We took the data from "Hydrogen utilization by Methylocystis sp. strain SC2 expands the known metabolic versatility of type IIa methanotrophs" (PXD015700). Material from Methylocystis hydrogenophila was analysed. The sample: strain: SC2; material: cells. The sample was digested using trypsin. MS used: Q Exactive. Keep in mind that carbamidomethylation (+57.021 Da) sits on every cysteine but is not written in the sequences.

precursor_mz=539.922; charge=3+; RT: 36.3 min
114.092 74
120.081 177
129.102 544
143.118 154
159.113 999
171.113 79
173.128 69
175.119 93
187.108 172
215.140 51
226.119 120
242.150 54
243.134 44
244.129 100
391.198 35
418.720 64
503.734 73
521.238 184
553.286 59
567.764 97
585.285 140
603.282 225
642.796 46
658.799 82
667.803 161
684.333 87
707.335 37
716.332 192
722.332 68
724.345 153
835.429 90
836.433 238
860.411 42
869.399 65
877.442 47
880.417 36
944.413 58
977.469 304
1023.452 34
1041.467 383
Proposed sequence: SVFDKPGATM[Oxidation]TYER [good]
Modifications: oxidation on M10 | Calculated monoisotopic mass: 1616.7505 Da | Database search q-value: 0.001 | Residues whose order the peaks leave open: S1-V2, G7-E13
Peak annotations:
175.119: y1
944.413: y8
1041.467: y9
521.238: y9^2
585.285: y10^2
642.796: y11^2
716.332: y12^2
187.108: b2
722.332: b13^2
880.417: y8-CH4SO
977.469: y9-CH4SO
1023.452: y9-H2O
553.286: y10-CH4SO^2
684.333: y12-CH4SO^2
567.764: b11-NH3^2
159.113: a2
226.119: internal PGA
244.129: internal DK
391.198: internal FDK
120.081: immonium F